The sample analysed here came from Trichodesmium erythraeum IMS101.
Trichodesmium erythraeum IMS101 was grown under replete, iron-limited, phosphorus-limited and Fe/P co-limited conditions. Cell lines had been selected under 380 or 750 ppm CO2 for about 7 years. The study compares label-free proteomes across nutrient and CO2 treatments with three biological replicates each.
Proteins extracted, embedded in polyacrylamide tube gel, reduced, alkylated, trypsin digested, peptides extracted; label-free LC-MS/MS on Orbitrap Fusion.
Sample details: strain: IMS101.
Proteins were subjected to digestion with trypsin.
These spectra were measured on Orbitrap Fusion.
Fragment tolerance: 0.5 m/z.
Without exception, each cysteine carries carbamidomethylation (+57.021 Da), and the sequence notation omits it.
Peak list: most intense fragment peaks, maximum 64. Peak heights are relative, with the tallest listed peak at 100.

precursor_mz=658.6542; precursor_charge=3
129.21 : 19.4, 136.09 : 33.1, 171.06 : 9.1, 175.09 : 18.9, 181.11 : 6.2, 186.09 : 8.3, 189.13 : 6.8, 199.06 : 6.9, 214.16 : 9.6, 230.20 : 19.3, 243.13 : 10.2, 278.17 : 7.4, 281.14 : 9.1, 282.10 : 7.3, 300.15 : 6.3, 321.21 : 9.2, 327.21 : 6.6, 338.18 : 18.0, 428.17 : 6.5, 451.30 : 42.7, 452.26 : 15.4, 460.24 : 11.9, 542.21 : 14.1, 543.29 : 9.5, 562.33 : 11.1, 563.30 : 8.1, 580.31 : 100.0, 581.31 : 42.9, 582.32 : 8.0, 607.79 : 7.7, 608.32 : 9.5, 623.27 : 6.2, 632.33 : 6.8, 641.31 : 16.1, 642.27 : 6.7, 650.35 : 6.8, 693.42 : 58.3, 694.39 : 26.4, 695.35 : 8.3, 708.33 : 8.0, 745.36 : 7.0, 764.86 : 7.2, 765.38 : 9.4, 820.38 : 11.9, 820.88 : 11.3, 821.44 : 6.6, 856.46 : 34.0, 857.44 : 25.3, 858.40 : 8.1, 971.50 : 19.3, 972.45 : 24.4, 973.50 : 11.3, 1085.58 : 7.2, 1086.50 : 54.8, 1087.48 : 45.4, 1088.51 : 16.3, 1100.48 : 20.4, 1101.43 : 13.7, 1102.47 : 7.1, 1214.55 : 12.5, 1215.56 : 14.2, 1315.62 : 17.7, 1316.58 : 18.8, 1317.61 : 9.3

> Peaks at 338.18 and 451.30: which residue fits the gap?
That is a gap of 113.12, so it matches leucine or isoleucine (L/I) (residue mass 113.08).

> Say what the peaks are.
136.09  imm. Y
175.09  y1
189.13  a2
199.06  b2-H2O
300.15  b3-H2O
338.18  y2
428.17  b4-H2O
451.30  y3
452.26  y3 isotope
542.21  b5-H2O
562.33  y4-H2O
580.31  y4
581.31  y4 isotope
607.79  y9 2+
632.33  b11-H2O 2+
641.31  b11 2+ or b6-H2O
693.42  y5
694.39  y5 isotope
708.33  y11 2+
765.38  y12 2+
820.38  y13-NH3 2+ or y13-H2O 2+
856.46  y6
971.50  y7
1086.50  y8
1087.48  y8 isotope
1100.48  b10-H2O
1101.43  b10-H2O isotope
1214.55  y9
1315.62  y10

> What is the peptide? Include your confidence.
ESTQNVTKDDYLELYR
Confidence: 99%

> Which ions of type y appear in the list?
y1, y2, y3, y4, y5, y6, y7, y8, y9, y10, y11 and y12.

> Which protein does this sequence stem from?
ATP-binding region, ATPase-like (Tery_4127, Q10X89), residues 221 to 236.

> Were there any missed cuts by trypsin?
1, namely after K8.

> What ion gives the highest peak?
What appears at m/z 580.31 is y4, namely the last 4 residues (ELYR), charge 1+.